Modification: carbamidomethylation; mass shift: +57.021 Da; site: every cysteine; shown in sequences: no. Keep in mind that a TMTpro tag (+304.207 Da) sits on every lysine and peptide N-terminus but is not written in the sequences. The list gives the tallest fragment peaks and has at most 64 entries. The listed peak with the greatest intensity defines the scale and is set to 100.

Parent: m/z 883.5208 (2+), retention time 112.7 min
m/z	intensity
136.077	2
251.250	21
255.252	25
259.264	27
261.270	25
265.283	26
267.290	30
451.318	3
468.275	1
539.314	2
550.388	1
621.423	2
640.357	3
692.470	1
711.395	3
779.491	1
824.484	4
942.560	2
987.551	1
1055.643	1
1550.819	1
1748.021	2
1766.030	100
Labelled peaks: p at 1766.030; b5 at 824.484; y1 at 451.318; b3 at 640.357; b4 at 711.395; Imm-Y at 136.077; y3 at 621.423; y6 at 942.560; b2 at 539.314; y2 at 550.388; b1 at 468.275; y5 at 779.491; y4 at 692.470; b6 at 987.551; y7 at 1055.643
Plausible peptides:
1. YATALYSAAVK (0.90)
PTMs: only the fixed ones
Molecular formula: C70[13C]14H134N14[15N]4O22
Theoretical neutral mass: 1765.0271 Da
Matched intensity: 45%
Cleavages seen: 10 of 10
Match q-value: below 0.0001
Observed mass: 1765.027 Da

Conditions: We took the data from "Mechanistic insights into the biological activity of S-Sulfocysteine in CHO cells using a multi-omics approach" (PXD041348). Sample: Cricetulus griseus. Conditions of this sample: run type: fraction series; strain: CHO-K1 GS; material: cells; extract: tryptic peptides, high pH reversed-phase fraction; fraction: fraction 4. Digestion was done with trypsin. Spectra from timsTOF Pro.